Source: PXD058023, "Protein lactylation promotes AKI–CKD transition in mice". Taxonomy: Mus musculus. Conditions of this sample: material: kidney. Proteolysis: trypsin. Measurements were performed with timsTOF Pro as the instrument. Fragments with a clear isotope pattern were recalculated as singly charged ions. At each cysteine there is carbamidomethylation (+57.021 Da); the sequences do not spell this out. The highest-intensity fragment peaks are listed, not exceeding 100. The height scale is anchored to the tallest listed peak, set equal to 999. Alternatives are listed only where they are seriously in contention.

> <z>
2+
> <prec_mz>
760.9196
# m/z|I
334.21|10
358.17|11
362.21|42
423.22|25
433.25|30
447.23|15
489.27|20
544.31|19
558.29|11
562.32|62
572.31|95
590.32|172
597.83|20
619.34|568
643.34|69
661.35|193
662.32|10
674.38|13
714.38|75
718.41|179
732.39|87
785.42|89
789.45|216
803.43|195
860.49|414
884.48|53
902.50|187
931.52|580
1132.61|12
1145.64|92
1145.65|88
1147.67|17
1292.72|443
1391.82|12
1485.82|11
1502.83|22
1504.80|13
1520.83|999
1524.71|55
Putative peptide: EVFK[hydroxyisobutyryl]AAAVPVEFK (fairly confident, 90%)
Mods: hydroxyisobutyrylation on K4; Chemical formula: C73H113N15O20; Precursor error: -2.6 ppm; Intensity explained: 93%; Cleavages seen: 8 of 12; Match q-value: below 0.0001; Protein match: Isocitrate dehydrogenase [NAD] subunit, mitochondrial (Idh3b, Q91VA7); Measured neutral mass: 1519.825 Da; Stretches of unproven order: E1-V2, P9-V10, E11-K13
Labelled peaks: 334.21 is internal FK[hydroxyisobutyryl]-CO | 362.21 is internal FK[hydroxyisobutyryl] | 423.22 is y3 | 433.25 is internal FK[hydroxyisobutyryl]A | 562.32 is a4 | 572.31 is b4-H2O | 590.32 is b4 | 619.34 is y5 | 643.34 is b5-H2O | 661.35 is b5 | 714.38 is b6-H2O | 718.41 is y6 | 732.39 is b6 | 785.42 is b7-H2O | 789.45 is y7 | 803.43 is b7 | 860.49 is y8 | 884.48 is b8-H2O | 902.50 is b8 | 931.52 is y9 | 1145.65 is y10 | 1292.72 is y11 | 1520.83 is prec